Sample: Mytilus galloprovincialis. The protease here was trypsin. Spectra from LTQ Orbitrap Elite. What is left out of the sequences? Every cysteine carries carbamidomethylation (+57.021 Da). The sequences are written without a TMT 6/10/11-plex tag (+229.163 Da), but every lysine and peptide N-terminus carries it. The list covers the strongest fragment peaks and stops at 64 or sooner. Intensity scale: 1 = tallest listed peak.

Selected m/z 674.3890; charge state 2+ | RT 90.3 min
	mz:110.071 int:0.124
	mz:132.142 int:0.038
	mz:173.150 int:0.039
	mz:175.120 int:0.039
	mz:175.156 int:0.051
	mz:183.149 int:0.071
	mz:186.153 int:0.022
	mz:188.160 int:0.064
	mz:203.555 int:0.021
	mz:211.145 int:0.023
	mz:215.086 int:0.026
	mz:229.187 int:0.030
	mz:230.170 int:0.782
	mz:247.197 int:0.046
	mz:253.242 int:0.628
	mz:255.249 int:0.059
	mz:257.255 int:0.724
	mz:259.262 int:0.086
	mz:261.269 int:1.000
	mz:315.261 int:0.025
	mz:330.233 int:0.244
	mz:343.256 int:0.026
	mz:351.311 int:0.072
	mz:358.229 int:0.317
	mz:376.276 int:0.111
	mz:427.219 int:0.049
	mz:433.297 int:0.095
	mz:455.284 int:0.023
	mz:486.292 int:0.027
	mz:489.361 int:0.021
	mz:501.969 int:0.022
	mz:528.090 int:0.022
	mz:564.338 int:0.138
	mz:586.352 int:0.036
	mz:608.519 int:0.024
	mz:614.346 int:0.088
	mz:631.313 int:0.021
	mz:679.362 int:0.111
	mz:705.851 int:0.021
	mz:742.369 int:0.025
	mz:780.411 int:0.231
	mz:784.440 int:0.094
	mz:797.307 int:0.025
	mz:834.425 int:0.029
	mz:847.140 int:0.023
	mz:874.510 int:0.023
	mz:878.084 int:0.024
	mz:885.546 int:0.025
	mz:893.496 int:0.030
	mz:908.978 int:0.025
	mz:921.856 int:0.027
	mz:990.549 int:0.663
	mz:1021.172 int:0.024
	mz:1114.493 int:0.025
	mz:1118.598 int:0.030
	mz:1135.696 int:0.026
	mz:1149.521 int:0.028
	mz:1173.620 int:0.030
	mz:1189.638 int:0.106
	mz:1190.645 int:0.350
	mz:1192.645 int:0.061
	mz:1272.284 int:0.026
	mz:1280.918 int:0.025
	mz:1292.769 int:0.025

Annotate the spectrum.
y1 376.28, y2 433.30, y3 564.34, y4 679.36, y5 780.41, y6 893.50, y7 990.55, b1 358.23, b2 455.28, b5 784.44, a1 330.23, int PITD 427.22, intact tag 230.17

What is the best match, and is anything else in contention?
QPITDMGK - 0.99

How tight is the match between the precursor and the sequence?
Theoretical m/z 674.3890; mass error +0.1 ppm.

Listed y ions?
y1, y2, y3, y4, y5, y6 and y7.

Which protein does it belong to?
Elongation factor 1 alpha-like protein (MGAL_10B005980, A0A8B6H473), residues 517 to 524.